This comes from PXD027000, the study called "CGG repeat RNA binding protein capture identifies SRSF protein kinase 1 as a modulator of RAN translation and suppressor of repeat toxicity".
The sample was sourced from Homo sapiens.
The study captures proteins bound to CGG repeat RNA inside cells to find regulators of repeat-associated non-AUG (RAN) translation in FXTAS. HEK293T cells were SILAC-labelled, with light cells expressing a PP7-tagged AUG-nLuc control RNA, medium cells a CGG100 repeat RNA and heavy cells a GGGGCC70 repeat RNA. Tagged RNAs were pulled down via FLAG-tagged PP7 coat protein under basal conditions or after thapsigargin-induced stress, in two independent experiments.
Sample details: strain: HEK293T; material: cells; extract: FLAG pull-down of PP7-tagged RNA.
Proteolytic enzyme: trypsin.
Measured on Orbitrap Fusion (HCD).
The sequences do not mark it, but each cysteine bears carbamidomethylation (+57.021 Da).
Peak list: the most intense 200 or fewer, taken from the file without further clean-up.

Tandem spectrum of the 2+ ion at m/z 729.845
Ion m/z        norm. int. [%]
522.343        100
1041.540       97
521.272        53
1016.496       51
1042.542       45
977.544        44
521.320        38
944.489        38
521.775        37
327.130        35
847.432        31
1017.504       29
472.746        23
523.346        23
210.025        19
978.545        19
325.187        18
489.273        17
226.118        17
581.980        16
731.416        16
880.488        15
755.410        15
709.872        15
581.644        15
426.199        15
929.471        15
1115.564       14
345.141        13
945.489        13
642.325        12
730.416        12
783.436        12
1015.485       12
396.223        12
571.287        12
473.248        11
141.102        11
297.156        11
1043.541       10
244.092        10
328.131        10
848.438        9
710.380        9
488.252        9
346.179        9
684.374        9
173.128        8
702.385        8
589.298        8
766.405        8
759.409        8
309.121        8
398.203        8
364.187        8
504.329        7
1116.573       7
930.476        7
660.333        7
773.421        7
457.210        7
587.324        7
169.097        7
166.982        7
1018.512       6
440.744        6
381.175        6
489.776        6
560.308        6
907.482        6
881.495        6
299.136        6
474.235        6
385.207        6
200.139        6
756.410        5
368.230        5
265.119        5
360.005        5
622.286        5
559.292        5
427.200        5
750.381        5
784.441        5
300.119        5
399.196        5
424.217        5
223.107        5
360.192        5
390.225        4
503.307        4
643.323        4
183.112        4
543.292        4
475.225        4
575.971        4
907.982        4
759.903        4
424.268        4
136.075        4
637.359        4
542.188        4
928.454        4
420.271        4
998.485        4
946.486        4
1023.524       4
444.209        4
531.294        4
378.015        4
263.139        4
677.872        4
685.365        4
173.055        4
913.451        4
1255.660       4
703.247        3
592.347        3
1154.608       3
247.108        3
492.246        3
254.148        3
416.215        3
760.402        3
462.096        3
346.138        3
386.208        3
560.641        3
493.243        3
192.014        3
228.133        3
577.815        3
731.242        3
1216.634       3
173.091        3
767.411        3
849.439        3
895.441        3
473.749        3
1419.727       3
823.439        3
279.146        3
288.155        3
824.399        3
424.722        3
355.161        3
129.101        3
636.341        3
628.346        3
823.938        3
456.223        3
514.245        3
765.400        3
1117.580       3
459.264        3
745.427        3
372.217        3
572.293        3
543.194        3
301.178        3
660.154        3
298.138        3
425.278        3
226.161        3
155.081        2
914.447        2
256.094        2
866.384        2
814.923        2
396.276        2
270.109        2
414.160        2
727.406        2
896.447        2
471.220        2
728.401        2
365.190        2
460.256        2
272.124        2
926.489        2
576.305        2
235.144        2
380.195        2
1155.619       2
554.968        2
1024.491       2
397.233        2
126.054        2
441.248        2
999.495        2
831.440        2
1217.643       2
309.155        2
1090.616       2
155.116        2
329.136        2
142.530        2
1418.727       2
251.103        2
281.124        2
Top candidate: GDATVSYEDPPTAK[+8.0142]
Posterior probability: 0.80
Alternatives: n/a
What each peak is:
Y immonium 136.075
b2+ 173.055
y2+ 226.161
b3+ 244.092
b4-H2O+ 327.130
b4-H2O+ iso1 328.131
b4-H2O+ iso2 329.136
b4+ 345.141
a5+ 416.215
y4+ 424.268
b5-H2O+ 426.199
b5-H2O+ iso1 427.200
b5+ 444.209
y8-NH3++ 456.223
y5-H2O+ 503.307
y5+ 521.320
y6+ 636.341
y7+ 765.400
y8+ 928.454
y9+ 1015.485